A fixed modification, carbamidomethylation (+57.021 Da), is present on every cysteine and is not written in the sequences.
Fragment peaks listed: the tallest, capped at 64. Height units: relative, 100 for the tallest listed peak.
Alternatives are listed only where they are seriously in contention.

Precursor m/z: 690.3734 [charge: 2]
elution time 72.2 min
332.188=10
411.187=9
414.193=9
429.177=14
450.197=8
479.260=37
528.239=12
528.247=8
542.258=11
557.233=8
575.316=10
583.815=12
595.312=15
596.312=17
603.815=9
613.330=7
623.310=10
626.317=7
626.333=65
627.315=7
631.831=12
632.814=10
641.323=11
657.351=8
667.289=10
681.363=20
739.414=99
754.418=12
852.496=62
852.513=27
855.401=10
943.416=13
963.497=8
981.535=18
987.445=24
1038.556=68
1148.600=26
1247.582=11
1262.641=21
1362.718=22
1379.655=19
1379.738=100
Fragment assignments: y(6) 739.414, y(9) 1038.556, y(5) 626.333, y(7) 852.496, y(4) 479.260, y(10)-H2O 1148.600, y(12)-H2O 1262.641, parent-H2O 2+ 681.363, y(8) 981.535, b(8) 754.418, y(12)-H2O 2+ 631.831, y(10) 2+ 583.815, b(6) 528.239, b(7) 641.323, b(7)-H2O 623.310, y(3) 332.188, y(11)-NH3 2+ 603.815, a(7) 613.330
Sequence: VGGQGEILFFNAK
Match confidence: confident
Close rivals: -
Chemical formula: C64H98N16O18
Backbone bonds with an ion: 8 of 12
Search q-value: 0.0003
Observed mass: 1378.732 Da
Residues whose order the peaks leave open: V1-G3, N11-K13

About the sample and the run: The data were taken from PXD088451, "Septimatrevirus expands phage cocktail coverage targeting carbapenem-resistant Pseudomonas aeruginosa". The proteins were cleaved with trypsin. The instrument used was timsTOF HT.